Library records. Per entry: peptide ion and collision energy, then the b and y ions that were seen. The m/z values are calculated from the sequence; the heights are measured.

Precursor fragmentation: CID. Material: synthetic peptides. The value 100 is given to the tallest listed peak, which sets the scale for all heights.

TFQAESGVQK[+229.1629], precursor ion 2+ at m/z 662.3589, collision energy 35
-----
* 249.123: 3 [b_2]
* 374.232: 1 [y_5++]
* 376.276: 49 [y_1]
* 377.182: 19 [b_3]
* 438.753: 2 [y_6++]
* 448.219: 10 [b_4]
* 504.334: 100 [y_2]
* 538.301: 24 [y_8++]
* 577.262: 17 [b_5]
* 603.403: 21 [y_3]
* 611.835: 4 [y_9++]
* 721.315: 7 [b_7]
* 747.456: 67 [y_5]
* 820.384: 40 [b_8]
* 876.499: 25 [y_6]
* 947.536: 26 [y_7]
* 948.442: 31 [b_9]
* 1075.594: 3 [y_8]
-----

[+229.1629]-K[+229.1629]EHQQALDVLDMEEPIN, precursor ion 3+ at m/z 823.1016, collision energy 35
-----
* 343.198: 7 [y_3]
* 472.240: 1 [y_4]
* 587.428: 1 [b_1]
* 647.388: 2 [b_7++]
* 704.901: 5 [b_8++]
* 716.471: 2 [b_2]
* 732.323: 1 [y_6]
* 754.435: 4 [b_9++]
* 810.977: 3 [b_10++]
* 868.491: 15 [b_11++]
* 934.011: 8 [b_12++]
* 998.532: 16 [b_13++]
* 1063.054: 100 [b_14++]
-----

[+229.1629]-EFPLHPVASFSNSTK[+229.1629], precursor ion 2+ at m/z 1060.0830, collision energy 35
-----
* 359.213: 12 [b_1]
* 376.276: 8 [y_1]
* 477.323: 5 [y_2]
* 506.281: 25 [b_2]
* 564.355: 5 [y_3]
* 603.334: 11 [b_3]
* 604.337: 3 [b_9++]
* 633.848: 1 [y_10++]
* 678.398: 5 [y_4]
* 702.378: 2 [y_11++]
* 716.418: 27 [b_4]
* 758.920: 16 [y_12++]
* 765.430: 7 [y_5]
* 807.446: 8 [y_13++]
* 853.477: 66 [b_5]
* 872.449: 38 [b_14++]
* 880.980: 21 [y_14++]
* 912.499: 8 [y_6]
* 950.530: 3 [b_6]
* 999.531: 16 [y_7]
* 1049.598: 3 [b_7]
* 1070.568: 11 [y_8]
* 1120.635: 6 [b_8]
* 1169.636: 4 [y_9]
* 1207.667: 2 [b_9]
* 1266.689: 100 [y_10]
* 1354.736: 2 [b_10]
* 1403.748: 14 [y_11]
* 1516.832: 1 [y_12]
* 1555.811: 2 [b_12]
* 1613.885: 12 [y_13]
* 1743.890: 2 [b_14]
* 1760.953: 4 [y_14]
-----

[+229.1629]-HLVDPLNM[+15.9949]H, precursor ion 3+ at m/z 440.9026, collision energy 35
-----
* 156.077: 2 [y_1]
* 240.660: 6 [b_2++]
* 290.194: 17 [b_3++]
* 314.150: 37 [y_5++]
* 347.708: 100 [b_4++]
* 367.229: 13 [b_1]
* 371.663: 17 [y_6++]
* 396.234: 7 [b_5++]
* 417.155: 6 [y_3]
* 421.197: 3 [y_7++]
* 452.776: 1 [b_6++]
* 477.739: 1 [y_8++]
* 480.313: 19 [b_2]
* 509.798: 4 [b_7++]
* 530.239: 3 [y_4]
* 579.382: 10 [b_3]
* 583.315: 3 [b_8++]
* 627.292: 43 [y_5]
* 694.409: 15 [b_4]
* 742.319: 17 [y_6]
-----

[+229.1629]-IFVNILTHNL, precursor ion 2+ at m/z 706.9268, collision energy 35
-----
* 246.145: 1 [y_2]
* 343.254: 3 [b_1]
* 383.204: 10 [y_3]
* 484.251: 8 [y_4]
* 490.323: 3 [b_2]
* 584.358: 19 [b_8++]
* 589.391: 4 [b_3]
* 597.336: 4 [y_5]
* 641.379: 100 [b_9++]
* 816.518: 16 [b_5]
* 824.462: 1 [y_7]
* 929.602: 28 [b_6]
* 1030.650: 32 [b_7]
* 1070.599: 3 [y_9]
* 1167.709: 1 [b_8]
-----